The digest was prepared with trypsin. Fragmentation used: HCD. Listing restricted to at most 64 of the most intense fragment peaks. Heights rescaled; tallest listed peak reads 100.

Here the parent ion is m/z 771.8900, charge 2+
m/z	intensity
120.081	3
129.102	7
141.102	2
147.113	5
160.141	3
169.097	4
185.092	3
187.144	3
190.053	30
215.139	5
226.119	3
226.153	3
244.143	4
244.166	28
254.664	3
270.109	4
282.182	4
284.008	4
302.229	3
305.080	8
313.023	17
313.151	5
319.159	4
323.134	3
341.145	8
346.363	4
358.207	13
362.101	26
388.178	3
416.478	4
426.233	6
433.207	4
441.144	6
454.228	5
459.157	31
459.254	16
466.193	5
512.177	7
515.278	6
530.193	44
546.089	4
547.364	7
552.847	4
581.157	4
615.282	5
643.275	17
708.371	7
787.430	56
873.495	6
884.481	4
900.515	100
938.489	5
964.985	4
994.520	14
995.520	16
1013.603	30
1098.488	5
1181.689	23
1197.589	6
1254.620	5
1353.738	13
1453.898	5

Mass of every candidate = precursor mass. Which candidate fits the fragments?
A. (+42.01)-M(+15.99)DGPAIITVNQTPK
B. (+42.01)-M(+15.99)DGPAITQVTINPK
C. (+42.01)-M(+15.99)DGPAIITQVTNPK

C; (+42.01)-M(+15.99)DGPAIITQVTNPK.

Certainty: 0.90
Annotation: 129.102 [y1-H2O+] | 141.102 [internal PA-CO] | 147.113 [y1+] | 169.097 [internal PA] | 187.144 [internal IT-CO] | 190.053 [b1+] | 215.139 [internal IT] | 226.119 [internal GPA] | 226.153 [y2-H2O+] | 244.166 [y2+] | 270.109 [internal DGP] | 282.182 [internal PAI] | 305.080 [b2+] | 313.151 [internal TNP] | 341.145 [internal DGPA] | 358.207 [y3+] | 362.101 [b3+] | 441.144 [b4-H2O+] | 459.157 [b4+] | 459.254 [y4+] | 466.193 [b5-CH4SO+] | 512.177 [b5-H2O+] | 530.193 [b5+] | 615.282 [a6+] | 643.275 [b6+] | 787.430 [y7+] | 900.515 [y8+] | 1013.603 [y9+] | 1181.689 [y11+] | 1353.738 [y13+]